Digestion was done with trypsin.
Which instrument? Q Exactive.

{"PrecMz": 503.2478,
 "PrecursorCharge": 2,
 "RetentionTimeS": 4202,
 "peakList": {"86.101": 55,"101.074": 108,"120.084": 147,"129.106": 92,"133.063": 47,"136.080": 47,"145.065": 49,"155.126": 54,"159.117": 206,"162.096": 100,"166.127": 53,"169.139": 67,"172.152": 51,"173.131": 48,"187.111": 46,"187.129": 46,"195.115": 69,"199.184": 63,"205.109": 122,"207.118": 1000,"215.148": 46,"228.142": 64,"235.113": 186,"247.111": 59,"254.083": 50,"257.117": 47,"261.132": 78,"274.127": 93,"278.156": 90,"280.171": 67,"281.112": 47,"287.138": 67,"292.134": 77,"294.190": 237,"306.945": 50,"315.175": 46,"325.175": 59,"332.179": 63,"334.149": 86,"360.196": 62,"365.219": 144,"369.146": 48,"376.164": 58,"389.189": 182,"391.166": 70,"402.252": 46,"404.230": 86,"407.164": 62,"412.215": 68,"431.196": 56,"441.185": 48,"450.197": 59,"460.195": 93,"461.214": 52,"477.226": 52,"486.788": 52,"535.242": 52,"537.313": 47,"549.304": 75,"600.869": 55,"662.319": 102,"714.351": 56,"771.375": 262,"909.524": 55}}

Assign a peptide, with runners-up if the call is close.
SFGSFDAFK
ID confidence: confident, 99%
Next best: none

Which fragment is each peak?
a2 207.118, y7 771.375, y2 294.190, b2 235.113, imm F 120.084, y3 365.219, b3-H2O 274.127, y1-H2O 129.106, int FDA 334.149, b3 292.134, int GSFD 407.164, y6 714.351